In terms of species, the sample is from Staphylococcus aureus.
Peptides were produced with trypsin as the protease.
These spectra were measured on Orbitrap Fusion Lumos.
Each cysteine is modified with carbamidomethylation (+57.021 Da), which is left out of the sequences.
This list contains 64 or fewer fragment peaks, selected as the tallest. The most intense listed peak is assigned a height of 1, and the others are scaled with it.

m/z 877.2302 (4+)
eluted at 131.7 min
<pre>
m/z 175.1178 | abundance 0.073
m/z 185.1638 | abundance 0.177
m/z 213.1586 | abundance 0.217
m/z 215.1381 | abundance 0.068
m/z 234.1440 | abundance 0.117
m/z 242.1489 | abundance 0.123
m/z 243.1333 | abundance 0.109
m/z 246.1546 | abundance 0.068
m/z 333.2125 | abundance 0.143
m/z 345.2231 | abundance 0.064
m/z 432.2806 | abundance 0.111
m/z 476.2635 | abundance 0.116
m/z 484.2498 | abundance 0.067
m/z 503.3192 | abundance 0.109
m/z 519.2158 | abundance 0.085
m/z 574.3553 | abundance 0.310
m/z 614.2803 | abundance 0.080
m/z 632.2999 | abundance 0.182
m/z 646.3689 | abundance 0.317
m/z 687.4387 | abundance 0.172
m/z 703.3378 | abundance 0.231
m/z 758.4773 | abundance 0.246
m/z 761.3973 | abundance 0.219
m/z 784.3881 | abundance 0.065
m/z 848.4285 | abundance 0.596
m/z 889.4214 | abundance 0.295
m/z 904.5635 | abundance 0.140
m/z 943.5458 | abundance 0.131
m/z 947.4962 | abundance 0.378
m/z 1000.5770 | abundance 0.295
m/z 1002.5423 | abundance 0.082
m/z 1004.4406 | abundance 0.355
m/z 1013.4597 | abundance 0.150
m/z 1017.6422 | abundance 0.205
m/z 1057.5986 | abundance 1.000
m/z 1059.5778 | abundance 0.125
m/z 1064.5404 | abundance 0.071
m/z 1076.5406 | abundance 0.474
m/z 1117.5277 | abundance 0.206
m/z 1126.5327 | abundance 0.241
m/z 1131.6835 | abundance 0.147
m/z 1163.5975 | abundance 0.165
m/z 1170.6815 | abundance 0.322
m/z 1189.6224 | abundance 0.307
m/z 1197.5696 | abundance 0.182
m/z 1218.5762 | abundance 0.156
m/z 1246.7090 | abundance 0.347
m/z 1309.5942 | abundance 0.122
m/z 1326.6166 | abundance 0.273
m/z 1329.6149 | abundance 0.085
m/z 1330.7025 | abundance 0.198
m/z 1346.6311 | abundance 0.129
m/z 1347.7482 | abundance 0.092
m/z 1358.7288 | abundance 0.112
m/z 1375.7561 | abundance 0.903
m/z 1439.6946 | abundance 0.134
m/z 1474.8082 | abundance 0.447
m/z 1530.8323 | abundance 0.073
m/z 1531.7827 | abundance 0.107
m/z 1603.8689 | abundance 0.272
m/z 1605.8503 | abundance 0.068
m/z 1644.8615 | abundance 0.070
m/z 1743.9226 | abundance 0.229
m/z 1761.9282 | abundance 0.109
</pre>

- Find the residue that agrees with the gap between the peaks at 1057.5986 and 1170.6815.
  The step is 113.0829; leucine or isoleucine (L/I) has residue mass 113.0841 and matches it.

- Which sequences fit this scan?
    VLVTLLHQLNDEVETGLTSLCIGGGQAIAAVVSK, probability 0.99

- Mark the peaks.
  y2: 234.1440
y3: 333.2125
y4: 432.2806
y5: 503.3192
y6: 574.3553
y7: 687.4387
y8: 758.4773
y10: 943.5458
y11: 1000.5770
y12: 1057.5986
y13: 1170.6815
y14: 1330.7025
y16: 1530.8323
b2: 213.1586
b8: 904.5635
b9: 1017.6422
b10: 1131.6835
b11: 1246.7090
b12: 1375.7561
b13: 1474.8082
b14: 1603.8689
b16: 1761.9282
b12-17: 1358.7288
b16-18: 1743.9226
a2: 185.1638
int TL: 215.1381
int QL: 242.1489